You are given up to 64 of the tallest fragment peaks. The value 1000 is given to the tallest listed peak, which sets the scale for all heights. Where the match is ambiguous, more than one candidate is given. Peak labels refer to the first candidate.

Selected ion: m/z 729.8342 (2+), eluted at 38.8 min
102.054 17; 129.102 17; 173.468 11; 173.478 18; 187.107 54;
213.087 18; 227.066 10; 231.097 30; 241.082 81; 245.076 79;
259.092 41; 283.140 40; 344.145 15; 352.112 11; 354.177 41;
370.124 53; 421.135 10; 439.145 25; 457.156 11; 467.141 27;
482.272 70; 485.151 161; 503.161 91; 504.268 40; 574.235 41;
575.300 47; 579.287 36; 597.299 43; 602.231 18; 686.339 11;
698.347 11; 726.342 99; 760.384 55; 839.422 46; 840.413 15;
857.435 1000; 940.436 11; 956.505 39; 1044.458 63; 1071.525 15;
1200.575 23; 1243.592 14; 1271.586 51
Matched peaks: 102.054 = a1 | 227.066 = internal ED-H2O | 231.097 = a2 | 241.082 = b2-H2O | 245.076 = internal ED | 259.092 = b2 | 283.140 = internal PGQ | 344.145 = internal EDV | 354.177 = internal PGQA | 370.124 = b3-H2O | 482.272 = internal PGQAK | 485.151 = b4-H2O | 503.161 = b4 | 504.268 = y4 | 574.235 = a5 | 575.300 = y5 | 597.299 = internal PGQAKD | 602.231 = b5 | 686.339 = y6-NH3 | 760.384 = y7 | 839.422 = y8-H2O | 840.413 = y8-NH3 | 857.435 = y8 | 956.505 = y9 | 1071.525 = y10 | 1200.575 = y11
Assignment: EEEDVPGQAKDEL (confidence 99%)
PTMs: none
Molecular formula: C60H95N15O27
Share of listed intensity explained: 81%
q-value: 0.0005
Observed mass: 1457.654 Da

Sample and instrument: Organism(s): Homo sapiens. Proteolytic digestion was not part of the sample preparation. Instrument of acquisition: Orbitrap Fusion.